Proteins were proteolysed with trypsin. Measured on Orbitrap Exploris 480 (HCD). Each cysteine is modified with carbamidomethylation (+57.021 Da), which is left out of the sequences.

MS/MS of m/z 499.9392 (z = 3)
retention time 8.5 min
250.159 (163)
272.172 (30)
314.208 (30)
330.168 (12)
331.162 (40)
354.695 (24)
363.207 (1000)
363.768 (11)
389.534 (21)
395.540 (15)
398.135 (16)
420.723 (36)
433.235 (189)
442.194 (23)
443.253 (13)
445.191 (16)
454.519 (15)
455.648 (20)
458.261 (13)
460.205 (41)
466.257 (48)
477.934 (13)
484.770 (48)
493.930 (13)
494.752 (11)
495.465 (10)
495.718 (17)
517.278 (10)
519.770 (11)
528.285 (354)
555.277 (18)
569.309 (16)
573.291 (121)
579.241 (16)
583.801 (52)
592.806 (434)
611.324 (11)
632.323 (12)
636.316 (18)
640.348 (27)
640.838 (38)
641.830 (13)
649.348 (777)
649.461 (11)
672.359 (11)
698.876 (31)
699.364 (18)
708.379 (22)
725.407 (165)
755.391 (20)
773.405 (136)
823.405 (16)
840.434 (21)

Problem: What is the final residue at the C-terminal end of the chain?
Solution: R, that is, arginine.

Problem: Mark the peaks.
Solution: 250.159 [y4^2] | 272.172 [y2] | 314.208 [b3] | 330.168 [IES internal] | 331.162 [SKD internal] | 354.695 [y6-17^2] | 363.207 [y6^2] | 395.540 [y10^3] | 420.723 [y7^2] | 433.235 [y11^3] | 443.253 [b4] | 458.261 [IESK internal] | 460.205 [ESKD internal] | 466.257 [y12^3] | 484.770 [y8^2] | 519.770 [y9-17^2] | 528.285 [y9^2] | 583.801 [y10-18^2] | 592.806 [y10^2] | 611.324 [y5-17] | 640.348 [y11-18^2] | 640.838 [y11-17^2] | 649.348 [y11^2] | 698.876 [y12^2] | 708.379 [y6-17] | 725.407 [y6] | 755.391 [b7-18] | 773.405 [b7] | 823.405 [y7-17] | 840.434 [y7]

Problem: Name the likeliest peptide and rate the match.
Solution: TVIESKDPEARPR (99%)